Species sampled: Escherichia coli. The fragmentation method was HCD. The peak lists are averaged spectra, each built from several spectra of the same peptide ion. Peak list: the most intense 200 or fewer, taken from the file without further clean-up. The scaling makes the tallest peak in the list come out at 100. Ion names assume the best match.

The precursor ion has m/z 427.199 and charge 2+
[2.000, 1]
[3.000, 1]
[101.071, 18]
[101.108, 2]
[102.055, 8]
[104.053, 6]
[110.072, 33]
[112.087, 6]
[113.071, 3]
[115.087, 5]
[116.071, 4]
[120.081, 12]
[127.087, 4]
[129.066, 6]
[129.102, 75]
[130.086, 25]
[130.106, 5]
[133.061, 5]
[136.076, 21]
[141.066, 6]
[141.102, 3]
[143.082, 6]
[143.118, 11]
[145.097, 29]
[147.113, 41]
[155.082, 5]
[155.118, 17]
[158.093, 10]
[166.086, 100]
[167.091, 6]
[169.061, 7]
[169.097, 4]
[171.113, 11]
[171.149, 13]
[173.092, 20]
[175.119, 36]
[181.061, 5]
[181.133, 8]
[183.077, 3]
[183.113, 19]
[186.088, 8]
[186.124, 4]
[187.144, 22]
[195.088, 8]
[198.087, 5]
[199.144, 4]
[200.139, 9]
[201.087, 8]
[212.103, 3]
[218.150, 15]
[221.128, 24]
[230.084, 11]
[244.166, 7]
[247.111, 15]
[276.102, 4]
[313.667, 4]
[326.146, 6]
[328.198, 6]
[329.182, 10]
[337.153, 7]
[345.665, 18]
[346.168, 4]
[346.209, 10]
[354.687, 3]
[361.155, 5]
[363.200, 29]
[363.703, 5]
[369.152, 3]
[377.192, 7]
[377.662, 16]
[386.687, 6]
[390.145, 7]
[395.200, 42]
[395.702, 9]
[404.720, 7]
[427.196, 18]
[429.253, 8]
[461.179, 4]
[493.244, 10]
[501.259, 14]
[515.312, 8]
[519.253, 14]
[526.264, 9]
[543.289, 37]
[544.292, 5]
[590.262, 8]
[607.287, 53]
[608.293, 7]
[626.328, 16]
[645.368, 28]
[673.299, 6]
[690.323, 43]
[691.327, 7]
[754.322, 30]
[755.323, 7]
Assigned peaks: [(101.071, "immonium Q"), (101.108, "immonium K"), (104.053, "immonium M"), (129.102, "y1-H2O"), (130.086, "y1-NH3"), (130.106, "y1-H2O isotope"), (147.113, "y1"), (183.113, "b2-CH4SO"), (200.139, "y2-H2O"), (218.150, "y2"), (247.111, "b2"), (328.198, "y3-H2O"), (329.182, "y3-NH3"), (345.665, "y6-CH4SO++"), (346.168, "y6-CH4SO++ isotope"), (346.209, "y3"), (361.155, "b3"), (369.152, "y6-NH3++"), (377.662, "y6++"), (390.145, "internal NM(ox)Q"), (395.200, "p-CH4SO++"), (395.702, "p-CH4SO++ isotope"), (427.196, "p++"), (461.179, "internal NM(ox)QA"), (493.244, "y4"), (543.289, "y5-CH4SO"), (544.292, "y5-CH4SO isotope"), (590.262, "y5-NH3"), (607.287, "y5"), (608.293, "y5 isotope"), (690.323, "y6-CH4SO"), (691.327, "y6-CH4SO isotope"), (754.322, "y6"), (755.323, "y6 isotope")]
Candidates, best first:
1. VM(ox)NM(ox)QAK (prob. 99%)
Modified residues: oxidation on M2 and oxidation on M4
Monoisotopic mass: 852.3834 Da
Bond coverage: 6 of 6
Protein match: Large ribosomal subunit protein bL25 (rplY, P68919)
Taxon: Escherichia coli
Order not fixed by the main ion series: none